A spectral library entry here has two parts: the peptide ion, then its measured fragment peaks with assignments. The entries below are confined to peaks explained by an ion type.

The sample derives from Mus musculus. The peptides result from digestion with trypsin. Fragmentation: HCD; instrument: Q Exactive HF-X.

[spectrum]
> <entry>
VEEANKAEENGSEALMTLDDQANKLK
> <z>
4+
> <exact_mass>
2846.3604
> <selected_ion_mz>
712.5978
Ion m/z | Abundance | ion
201.123 | 100 | a2
229.118 | 70 | b2
260.196 | 13 | y2
573.307 | 15 | y10 2+
638.833 | 28 | y11 2+
695.372 | 20 | y12 2+
701.441 | 16 | y6
730.895 | 19 | y13 2+
795.407 | 16 | y14 2+
816.460 | 24 | y7
867.442 | 20 | y16 2+
873.766 | 19 | y24 3+
931.483 | 66 | y8
1044.570 | 44 | y9
1089.032 | 18 | y20 2+
1145.619 | 84 | y10
1276.653 | 65 | y11
1389.745 | 19 | y12
P(correct): 99%

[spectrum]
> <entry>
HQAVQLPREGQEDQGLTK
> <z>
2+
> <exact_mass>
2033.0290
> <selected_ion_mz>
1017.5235
Ion m/z | Abundance | ion
248.114 | 11 | b2-H2O
248.159 | 17 | y2
249.098 | 22 | b2-NH3
266.125 | 82 | b2
319.152 | 17 | b3-H2O
337.160 | 28 | b3
418.264 | 26 | y4
436.230 | 30 | b4
529.302 | 18 | y5-NH3
546.324 | 59 | y5
564.288 | 28 | b5
661.343 | 18 | y6
677.372 | 47 | b6
744.864 | 11 | b13 2+
837.407 | 28 | b15 2+
884.956 | 30 | y16 2+
893.943 | 50 | b16 2+
935.469 | 16 | b17-H2O 2+
935.960 | 23 | b17-NH3 2+
940.473 | 20 | y17-NH3 2+
944.466 | 38 | b17 2+
948.992 | 51 | y17 2+
1008.515 | 52 | p-H2O 2+
1009.014 | 100 | p-NH3 2+
1357.669 | 63 | y12
1373.685 | 14 | b12
1470.742 | 26 | y13
1488.718 | 79 | b13
1598.820 | 25 | y14
1616.782 | 10 | b14
1697.891 | 22 | y15
1768.925 | 51 | y16
P(correct): 99%